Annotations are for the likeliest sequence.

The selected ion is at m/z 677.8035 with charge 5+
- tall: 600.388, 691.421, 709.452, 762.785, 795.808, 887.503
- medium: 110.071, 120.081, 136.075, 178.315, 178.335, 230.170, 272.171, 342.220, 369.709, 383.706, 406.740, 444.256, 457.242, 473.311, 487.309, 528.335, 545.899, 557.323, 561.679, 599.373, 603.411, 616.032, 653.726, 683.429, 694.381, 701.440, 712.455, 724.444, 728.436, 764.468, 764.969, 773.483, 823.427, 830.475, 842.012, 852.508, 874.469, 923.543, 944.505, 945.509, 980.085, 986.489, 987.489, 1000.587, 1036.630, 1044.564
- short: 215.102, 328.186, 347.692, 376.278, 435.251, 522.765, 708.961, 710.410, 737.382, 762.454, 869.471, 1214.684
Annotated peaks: y1 = 376.28 | y3++ = 545.90 | y4++ = 603.41 | y6++ = 709.45 | y7++ = 773.48 | y8++ = 842.01 | y8+++ = 561.68 | y9++ = 923.54 | y9+++ = 616.03 | y10++ = 980.09 | y10+++ = 653.73 | y11++ = 1036.63 | y11+++ = 691.42 | y12+++ = 724.44 | y13+++ = 762.79 | y14+++ = 795.81 | y16+++ = 852.51 | b3 = 487.31 | b4 = 600.39 | b5 = 701.44 | b6 = 830.48 | b7 = 887.50 | b8 = 1000.59 | b10 = 1214.68 | y7-NH3++ = 764.97 | b5-H2O = 683.43 | int. VD = 215.10 | int. LVD = 328.19 | imm(H) = 110.07 | imm(Y) = 136.08 | whole tag = 230.17
Best match: [TMT6plex]-VTGLTEGLVDVILYHQPDDK[TMT6plex]K[TMT6plex]K[TMT6plex], confident
Modifications: a TMT 6/10/11-plex tag on the N-terminus, a TMT 6/10/11-plex tag on K20, a TMT 6/10/11-plex tag on K21 and a TMT 6/10/11-plex tag on K22
Monoisotopic mass: 3383.9840 Da
Precursor mass error: -0.8 ppm
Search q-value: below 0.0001
Neutral mass: 3383.981 Da

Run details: The biological source of the sample is Homo sapiens. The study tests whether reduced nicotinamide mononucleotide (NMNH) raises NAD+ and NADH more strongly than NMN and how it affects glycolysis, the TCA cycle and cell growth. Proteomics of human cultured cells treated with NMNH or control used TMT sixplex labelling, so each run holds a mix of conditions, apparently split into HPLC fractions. The sample: material: cultured cells. The proteins underwent trypsin digestion. For these measurements the instrument was Orbitrap Fusion Lumos and fragmentation was done by HCD.